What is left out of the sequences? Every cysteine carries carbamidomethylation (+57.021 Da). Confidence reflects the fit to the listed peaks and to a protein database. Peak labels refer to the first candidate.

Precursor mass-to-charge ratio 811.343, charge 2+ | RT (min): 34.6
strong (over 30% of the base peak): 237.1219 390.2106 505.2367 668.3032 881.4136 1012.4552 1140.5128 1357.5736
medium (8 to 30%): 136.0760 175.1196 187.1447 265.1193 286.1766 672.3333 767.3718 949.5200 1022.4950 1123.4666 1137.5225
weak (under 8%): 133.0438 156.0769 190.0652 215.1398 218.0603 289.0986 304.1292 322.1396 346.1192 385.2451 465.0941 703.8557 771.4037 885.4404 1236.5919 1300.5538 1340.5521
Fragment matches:
  133.0438 imm(C(cam))
  136.0760 imm(Y)
  175.1196 y1
  190.0652 internal-GC-CO
  218.0603 internal-GC
  237.1219 a2
  265.1193 b2
  289.0986 internal-CQ
  304.1292 b3-H2O
  322.1396 b3
  346.1192 internal-GCQ
  390.2106 y3
  505.2367 y4
  668.3032 y5
  767.3718 y6
  881.4136 y7
  1012.4552 y8
  1140.5128 y9
  1300.5538 y10
  1340.5521 y11-NH3
  1357.5736 y11
Possible peptides:
1. TYGCQMNVYDSQR: 0.99
PTMs: only the fixed ones | Calculated mass: 1620.6661 Da | Species: Brucella abortus | Measured neutral mass: 1620.671 Da | Order not fixed by the main ion series: T1-Y2, S11-Q12
Likely co-fragmented peptide: TLAVVDHNVPTSPDR [z=2] - b2 215.1398, b3 286.1766, b4 385.2451, y6 672.3333, y7 771.4037, y8 885.4404, b9 949.5200

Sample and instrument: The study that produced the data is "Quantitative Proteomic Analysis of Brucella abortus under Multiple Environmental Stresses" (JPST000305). In terms of species, the sample is from Brucella abortus. Sample conditions: strain: 104-M; material: cells. The digestion used trypsin. Measurements were performed with Q Exactive as the instrument.